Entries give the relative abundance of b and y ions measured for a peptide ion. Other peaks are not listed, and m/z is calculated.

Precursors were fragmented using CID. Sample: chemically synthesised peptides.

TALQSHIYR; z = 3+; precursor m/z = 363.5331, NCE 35
173.0921 / 0.090 b2
286.1761 / 0.010 b3
338.1823 / 0.040 y2
402.2116 / 0.060 y6++
451.2664 / 0.010 y3
458.7536 / 1.000 y7++
494.2722 / 0.070 y8++
675.3573 / 0.010 y5

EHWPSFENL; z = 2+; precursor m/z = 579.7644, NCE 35
246.1448 / 0.100 y2
267.1088 / 0.030 b2
319.1401 / 0.050 b5++
375.1874 / 0.030 y3
392.6743 / 0.020 b6++
453.1881 / 0.070 b3
457.1956 / 0.170 b7++
514.2170 / 1.000 b8++
515.2430 / 0.550 y8++
522.2559 / 0.060 y4
550.2408 / 0.020 b4
609.2878 / 0.020 y5
637.2729 / 0.040 b5
706.3406 / 0.080 y6
784.3413 / 0.080 b6
892.4199 / 0.030 y7
913.3839 / 0.240 b7
1027.4269 / 0.300 b8
1029.4789 / 0.040 y8

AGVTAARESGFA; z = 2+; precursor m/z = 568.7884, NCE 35
228.1343 / 0.040 b3
237.1234 / 0.060 y2
294.1448 / 0.090 y3
314.1823 / 0.020 b7++
329.1819 / 0.080 b4
369.1825 / 0.020 y7++
378.7036 / 0.010 b8++
381.1768 / 0.070 y4
400.2191 / 0.210 b5
404.7010 / 0.030 y8++
422.2196 / 0.030 b9++
450.7303 / 0.050 b10++
455.2249 / 0.230 y9++
471.2562 / 0.070 b6
504.7591 / 0.230 y10++
510.2195 / 0.980 y5
524.2645 / 1.000 b11++
533.2698 / 0.140 y11++
627.3573 / 0.160 b7
666.3206 / 0.100 y6
737.3577 / 0.380 y7
756.3999 / 0.140 b8
808.3948 / 0.280 y8
843.4319 / 0.360 b9
900.4534 / 0.360 b10
909.4424 / 0.230 y9
1047.5217 / 0.020 b11

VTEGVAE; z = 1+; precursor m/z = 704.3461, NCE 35
201.1234 / 0.010 b2
219.0975 / 0.040 y2
330.1660 / 0.050 b3
375.1874 / 0.090 y4
387.1874 / 0.210 b4
486.2558 / 1.000 b5
504.2300 / 0.260 y5
557.2930 / 0.670 b6
605.2777 / 0.020 y6

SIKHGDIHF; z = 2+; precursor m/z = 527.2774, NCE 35
166.0863 / 0.020 y1
201.1234 / 0.020 b2
303.1452 / 0.090 y2
329.2183 / 0.030 b3
363.1719 / 0.080 y6++
416.2292 / 0.420 y3
427.2194 / 0.270 y7++
444.7379 / 1.000 b8++
466.2773 / 0.020 b4
483.7614 / 0.030 y8++
588.2776 / 0.140 y5
638.3256 / 0.460 b6
725.3365 / 0.480 y6
751.4097 / 0.070 b7
853.4315 / 0.080 y7
888.4686 / 0.020 b8

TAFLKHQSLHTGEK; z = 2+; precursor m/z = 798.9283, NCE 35
276.1554 / 0.040 y2
320.1605 / 0.220 b3
333.1768 / 0.120 y3
433.2445 / 0.120 b4
434.2245 / 0.260 y4
518.7621 / 0.080 y9++
561.3395 / 0.060 b5
571.2834 / 0.180 y5
582.3196 / 0.040 b10++
632.8435 / 0.060 b11++
639.3517 / 0.120 y11++
661.3542 / 0.100 b12++
684.3675 / 0.100 y6
698.3984 / 0.040 b6
712.8859 / 0.200 y12++
725.8755 / 0.400 b13++
748.4044 / 0.060 y13++
771.3995 / 0.300 y7
826.4570 / 0.140 b7
899.4581 / 0.200 y8
913.4890 / 0.060 b8
1026.5731 / 0.180 b9
1036.5171 / 1.000 y9
1163.6320 / 0.120 b10
1164.6119 / 0.240 y10
1264.6797 / 0.080 b11
1277.6960 / 0.040 y11

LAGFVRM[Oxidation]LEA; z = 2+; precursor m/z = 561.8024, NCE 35
185.1284 / 0.040 b2
219.0975 / 0.020 y2
242.1499 / 0.030 b3
332.1816 / 0.010 y3
389.2183 / 0.040 b4
396.2153 / 0.020 b7++
452.7573 / 0.050 b8++
469.7419 / 0.060 y8++
479.2170 / 0.020 y4
488.2867 / 0.090 b5
505.2604 / 0.040 y9++
517.2786 / 1.000 b9++
635.3181 / 0.130 y5
644.3879 / 0.030 b6
734.3865 / 0.130 y6
791.4233 / 0.040 b7
881.4550 / 0.020 y7
904.5073 / 0.170 b8
938.4764 / 0.170 y8
1009.5135 / 0.020 y9

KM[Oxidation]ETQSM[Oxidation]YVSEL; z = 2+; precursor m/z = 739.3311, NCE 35
261.1445 / 0.020 y2
348.1765 / 0.110 y3
447.2449 / 0.030 y4
506.2279 / 0.040 b4
516.2123 / 0.020 b8++
565.7465 / 0.120 b9++
609.2625 / 0.090 b10++
610.3083 / 0.070 y5
634.2865 / 0.070 b5
673.7838 / 1.000 b11++
721.3185 / 0.420 b6
757.3437 / 0.010 y6
844.3757 / 0.040 y7
868.3539 / 0.080 b7
972.4343 / 0.020 y8
1031.4172 / 0.100 b8
1073.4819 / 0.020 y9
1130.4857 / 0.410 b9
1217.5177 / 0.110 b10

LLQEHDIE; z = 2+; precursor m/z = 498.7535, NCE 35
148.0604 / 0.150 y1
227.1754 / 0.320 b2
257.1188 / 0.020 y4++
261.1445 / 0.080 y2
355.2340 / 0.080 b3
368.6848 / 0.200 b6++
376.1714 / 0.100 y3
385.6694 / 0.130 y6++
425.2269 / 0.280 b7++
442.2114 / 0.230 y7++
484.2766 / 0.060 b4
513.2303 / 0.070 y4
621.3355 / 0.060 b5
642.2729 / 0.190 y5
736.3624 / 0.320 b6
770.3315 / 0.890 y6
849.4465 / 1.000 b7
883.4156 / 0.070 y7